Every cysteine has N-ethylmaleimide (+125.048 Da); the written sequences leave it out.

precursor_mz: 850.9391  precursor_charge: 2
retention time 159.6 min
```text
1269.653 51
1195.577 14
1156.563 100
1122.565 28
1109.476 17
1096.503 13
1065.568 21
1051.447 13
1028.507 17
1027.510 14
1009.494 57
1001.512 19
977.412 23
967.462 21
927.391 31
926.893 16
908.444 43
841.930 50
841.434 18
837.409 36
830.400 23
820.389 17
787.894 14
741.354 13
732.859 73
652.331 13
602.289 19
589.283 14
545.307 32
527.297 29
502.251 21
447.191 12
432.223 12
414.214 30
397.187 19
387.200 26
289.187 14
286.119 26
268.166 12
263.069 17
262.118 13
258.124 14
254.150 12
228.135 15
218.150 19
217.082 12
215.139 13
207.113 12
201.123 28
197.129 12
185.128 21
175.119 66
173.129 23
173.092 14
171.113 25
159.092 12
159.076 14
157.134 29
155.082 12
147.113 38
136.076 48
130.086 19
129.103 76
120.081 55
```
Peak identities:
120.08  imm(F)
129.10  y_1-H2O
130.09  y_1-NH3
136.08  imm(Y)
147.11  y_1
155.08  internal-TA-H2O
173.09  internal-TA
201.12  y_2-NH3
218.15  y_2
286.12  b_2-H2O
289.19  y_3
414.21  b_3-H2O
432.22  b_3
527.30  b_4-H2O
545.31  b_4
652.33  y_6
820.39  y_8-NH3
837.41  y_8
841.93  parent-H2O^2
908.44  y_9
1009.49  y_10
1156.56  y_11
1195.58  b_10-NH3
1269.65  y_12
First choice: [+42.0106]-FNKLFTAGQYAEAAK, probability 75% / FNK[+42.0106]LFTAGQYAEAAK, probability 10%
These differ only in where the modification sits.
Measured neutral mass: 1699.864 Da

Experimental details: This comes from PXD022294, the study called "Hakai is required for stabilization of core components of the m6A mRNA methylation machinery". Sample organism: Drosophila melanogaster. Conditions of this sample: strain: S2R+; material: cells; genotype: control knockdown (lacZ dsRNA). Protease used: trypsin. These are HCD spectra acquired on Q Exactive Plus.